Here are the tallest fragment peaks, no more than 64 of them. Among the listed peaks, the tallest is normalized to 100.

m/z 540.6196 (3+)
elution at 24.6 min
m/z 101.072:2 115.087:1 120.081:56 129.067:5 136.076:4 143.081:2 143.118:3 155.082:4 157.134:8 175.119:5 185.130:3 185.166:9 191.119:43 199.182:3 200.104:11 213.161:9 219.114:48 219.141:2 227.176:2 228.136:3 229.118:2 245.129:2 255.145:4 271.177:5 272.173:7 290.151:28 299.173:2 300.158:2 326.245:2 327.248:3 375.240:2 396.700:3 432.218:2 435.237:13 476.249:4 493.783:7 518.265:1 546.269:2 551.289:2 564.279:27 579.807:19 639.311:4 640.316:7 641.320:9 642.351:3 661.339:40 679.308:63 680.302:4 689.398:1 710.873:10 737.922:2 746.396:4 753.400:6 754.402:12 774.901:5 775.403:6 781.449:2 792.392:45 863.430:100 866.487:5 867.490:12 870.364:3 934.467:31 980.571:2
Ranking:
- AGAVYGDTSRPWALR (0.99)
Modifications: none; Calculated mass: 1618.8216 Da; Intensity explained: 17%; Bonds covered: 7 of 14; Source protein: Leucine-binding protein domain-containing protein (DVU_0810, Q72DW9); Taxon: Nitratidesulfovibrio vulgaris
Peak annotations:
m/z 175.119: y1
m/z 493.783: y8^2
m/z 579.807: y10^2
m/z 661.339: y11^2
m/z 710.873: y12^2
m/z 746.396: y13^2
m/z 774.901: y14^2
m/z 129.067: b2
m/z 200.104: b3
m/z 299.173: b4
m/z 271.177: y2-NH3
m/z 781.449: y6-NH3
m/z 101.072: a2
m/z 136.076: imm Y
m/z 775.403: y14^2 13C
Probably mixed in: FAALDEYPR, charge 2, m/z 541.27; its peaks: b2 219.114, y2 272.173, b3 290.151, y3 435.237, b5 518.265, y4 564.279, y5 679.308, y6 792.392, y7 863.430, y8 934.467

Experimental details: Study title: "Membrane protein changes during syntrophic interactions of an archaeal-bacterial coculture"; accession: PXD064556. Organisms in this study: Nitratidesulfovibrio vulgaris str. Hildenborough and Methanococcus maripaludis S2. Digestion of the proteins employed trypsin. The instrument in this experiment was Orbitrap Exploris 480; ions were fragmented by HCD.